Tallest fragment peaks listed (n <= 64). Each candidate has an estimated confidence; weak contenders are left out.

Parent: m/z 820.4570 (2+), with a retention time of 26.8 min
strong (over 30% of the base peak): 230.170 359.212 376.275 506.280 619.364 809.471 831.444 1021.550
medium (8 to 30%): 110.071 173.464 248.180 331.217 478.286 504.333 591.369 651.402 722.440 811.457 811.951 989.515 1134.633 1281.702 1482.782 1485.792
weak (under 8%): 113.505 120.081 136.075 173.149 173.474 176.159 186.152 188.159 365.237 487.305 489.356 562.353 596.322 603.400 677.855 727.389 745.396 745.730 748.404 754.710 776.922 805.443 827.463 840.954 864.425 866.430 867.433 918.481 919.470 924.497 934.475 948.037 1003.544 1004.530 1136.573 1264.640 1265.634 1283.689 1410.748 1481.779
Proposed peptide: [TMT6plex]-EFLPDSAFQK[TMT6plex]
Probability: 99%
Close rivals: none
Mods: a TMT 6/10/11-plex tag on the N-terminus and a TMT 6/10/11-plex tag on K10
Formula: C71[13C]8H120N14[15N]2O21
Calculated monoisotopic mass: 1638.9023 Da
Share of listed intensity explained: 78%
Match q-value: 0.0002
Protein match: Histone acetyltransferase type B catalytic subunit (CTHT_0069790, G0SHF0)
Location: 94-103
Protein's organism: Chaetomium thermophilum
Peak assignments: imm. F at 120.081; whole tag at 230.170; a(1) at 331.217; b(1) at 359.212; y(1) at 376.275; a(2) at 478.286; y(2)-17 at 487.305; y(2) at 504.333; b(2) at 506.280; a(3) at 591.369; b(3) at 619.364; y(3) at 651.402; y(4) at 722.440; y(5) at 809.471; precursor-18^2 at 811.457; precursor-17^2 at 811.951; b(5) at 831.444; b(6) at 918.481; y(6) at 924.497; b(7) at 989.515; y(7)-18 at 1003.544; y(7)-17 at 1004.530; y(7) at 1021.550; y(8) at 1134.633; b(8) at 1136.573; b(9) at 1264.640; b(9) M+1 at 1265.634; y(9) at 1281.702

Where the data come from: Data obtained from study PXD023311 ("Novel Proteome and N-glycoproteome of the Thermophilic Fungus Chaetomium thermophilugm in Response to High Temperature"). Species of origin: Thermochaetoides thermophila. Conditions of this sample: strain: CGMCC 3.17990; material: mycelium; medium: CCM medium; time: 3 days growth; temperature: 30, 50 and 55 °C mixed in one TMT set; fraction: 3. Digestion protease: trypsin. MS/MS on Q Exactive Plus, fragmentation by HCD.